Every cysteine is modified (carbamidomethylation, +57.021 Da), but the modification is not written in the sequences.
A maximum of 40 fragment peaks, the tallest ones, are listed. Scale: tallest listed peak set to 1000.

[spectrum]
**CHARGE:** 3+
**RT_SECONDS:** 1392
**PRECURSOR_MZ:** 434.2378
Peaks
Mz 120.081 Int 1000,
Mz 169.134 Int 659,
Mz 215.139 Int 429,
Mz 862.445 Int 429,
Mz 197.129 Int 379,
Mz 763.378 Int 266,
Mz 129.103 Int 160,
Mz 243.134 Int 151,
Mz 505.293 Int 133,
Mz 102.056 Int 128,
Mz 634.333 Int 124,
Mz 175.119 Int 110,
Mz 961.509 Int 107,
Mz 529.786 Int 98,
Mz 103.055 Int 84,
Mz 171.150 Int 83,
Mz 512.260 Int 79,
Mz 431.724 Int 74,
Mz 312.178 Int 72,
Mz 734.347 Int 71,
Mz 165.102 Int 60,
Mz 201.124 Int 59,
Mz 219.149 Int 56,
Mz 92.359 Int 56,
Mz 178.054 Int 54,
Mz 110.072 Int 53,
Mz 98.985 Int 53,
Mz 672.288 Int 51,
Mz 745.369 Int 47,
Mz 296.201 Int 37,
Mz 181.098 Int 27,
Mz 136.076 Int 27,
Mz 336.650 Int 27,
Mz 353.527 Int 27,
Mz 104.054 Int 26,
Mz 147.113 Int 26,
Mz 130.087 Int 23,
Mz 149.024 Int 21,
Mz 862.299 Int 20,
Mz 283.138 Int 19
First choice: IEPVVEEMRAK (confidence 99%)
Elemental formula: C56H97N15O18S
Precursor error: +4.5 ppm
Share of listed intensity explained: 43%
Bond coverage: 7 of 10
Order not fixed by the main ion series: I1-E2, M8-A10
Marked peaks:
imm(E): 102.06
imm(M): 104.05
y1-H2O: 129.10
y1-NH3: 130.09
y1: 147.11
y2-NH3: 201.12
a2: 215.14
b2: 243.13
y9³⁺: 353.53
y7²⁺: 431.72
y4: 505.29
y9²⁺: 529.79
y5: 634.33
y6-H2O: 745.37
y6: 763.38
y7: 862.45
y8: 961.51

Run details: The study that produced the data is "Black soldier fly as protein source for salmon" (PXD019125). Species of origin: Salmo salar. Sample details: material: skin mucus; time: 7 weeks of feeding. Proteolytic enzyme: trypsin. Fragmentation by HCD; spectra measured on Q Exactive.